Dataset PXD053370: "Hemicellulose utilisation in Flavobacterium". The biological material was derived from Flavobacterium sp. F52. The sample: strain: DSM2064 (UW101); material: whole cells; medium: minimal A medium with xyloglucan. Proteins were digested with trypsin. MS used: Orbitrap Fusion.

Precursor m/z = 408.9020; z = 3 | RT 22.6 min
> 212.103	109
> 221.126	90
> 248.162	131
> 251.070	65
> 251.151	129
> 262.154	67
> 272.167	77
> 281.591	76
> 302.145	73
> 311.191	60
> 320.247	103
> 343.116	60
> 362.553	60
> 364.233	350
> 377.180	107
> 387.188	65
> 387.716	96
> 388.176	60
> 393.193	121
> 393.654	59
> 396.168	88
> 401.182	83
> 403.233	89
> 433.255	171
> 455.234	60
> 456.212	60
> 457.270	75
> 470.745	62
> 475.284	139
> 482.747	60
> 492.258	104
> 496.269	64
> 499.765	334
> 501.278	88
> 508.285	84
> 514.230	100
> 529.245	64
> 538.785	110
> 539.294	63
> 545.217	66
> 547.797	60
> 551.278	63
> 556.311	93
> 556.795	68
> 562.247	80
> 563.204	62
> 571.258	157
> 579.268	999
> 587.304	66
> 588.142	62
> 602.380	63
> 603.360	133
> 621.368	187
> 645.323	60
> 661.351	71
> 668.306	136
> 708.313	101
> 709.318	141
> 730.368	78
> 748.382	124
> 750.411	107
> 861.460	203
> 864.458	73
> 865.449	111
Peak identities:
mz,ion
248.162,y2
311.191,b6(2+)
364.233,b3
387.188,int. LSGE
403.233,precursor-NH3(3+)
457.270,y4-H2O
475.284,y4
499.765,y9(2+)
547.797,y10-NH3(2+)
556.311,y10(2+)
587.304,y5-NH3
603.360,b6-H2O
621.368,b6
661.351,y6
730.368,y7-H2O
748.382,y7
750.411,b7
861.460,y8
864.458,b8
Call: LLHLSGENITK (confident)
Modifications: none; Elemental formula: C54H93N15O17; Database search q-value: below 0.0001; Observed mass: 1223.684 Da; Stretches of unproven order: T10-K11